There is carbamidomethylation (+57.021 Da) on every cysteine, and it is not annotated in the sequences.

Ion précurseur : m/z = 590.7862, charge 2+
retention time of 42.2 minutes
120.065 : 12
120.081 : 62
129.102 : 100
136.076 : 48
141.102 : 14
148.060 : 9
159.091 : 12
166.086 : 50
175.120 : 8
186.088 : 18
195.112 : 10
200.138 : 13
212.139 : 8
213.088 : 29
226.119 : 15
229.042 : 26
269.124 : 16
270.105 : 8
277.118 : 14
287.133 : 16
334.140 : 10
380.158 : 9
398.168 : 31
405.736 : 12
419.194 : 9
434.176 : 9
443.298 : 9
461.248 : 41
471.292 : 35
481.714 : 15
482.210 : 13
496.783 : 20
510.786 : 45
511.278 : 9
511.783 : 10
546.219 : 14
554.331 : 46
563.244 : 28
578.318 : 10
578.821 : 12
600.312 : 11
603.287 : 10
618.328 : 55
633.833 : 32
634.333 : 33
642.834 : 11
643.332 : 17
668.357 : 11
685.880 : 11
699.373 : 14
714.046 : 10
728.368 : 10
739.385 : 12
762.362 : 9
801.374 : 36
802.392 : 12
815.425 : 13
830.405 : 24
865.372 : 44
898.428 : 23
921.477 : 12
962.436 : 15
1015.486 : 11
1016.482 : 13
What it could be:
1. KATAVM[Oxidation]PDGQF - 99%
Bond coverage: 5 of 10
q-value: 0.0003
Measured neutral mass: 1179.558 Da
Order not fixed by the main ion series: K1-A2, T3-V5, P7-D8, G9-Q10
Interpreted peaks:
m/z 120.081: imm. F
m/z 166.086: y1
m/z 200.138: b2
m/z 277.118: y2-NH3
m/z 334.140: y3-NH3
m/z 398.168: int PDGQ
m/z 419.194: int TAVM[Oxidation]
m/z 443.298: a5
m/z 471.292: b5
m/z 546.219: y5-NH3
m/z 554.331: b6-CH4SO
m/z 563.244: y5
m/z 600.312: b6-H2O
m/z 618.328: b6
m/z 830.405: b8
m/z 1015.486: b10
m/z 1016.482: b10+i

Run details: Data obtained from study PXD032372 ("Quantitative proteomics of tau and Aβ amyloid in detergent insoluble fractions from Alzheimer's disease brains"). The origin of the sample is Homo sapiens. Sample conditions: material: frontal cortex; clinical group: Alzheimer's disease. Digestion enzyme: Lys-N. The instrument in this experiment was Orbitrap Eclipse; ions were fragmented by HCD.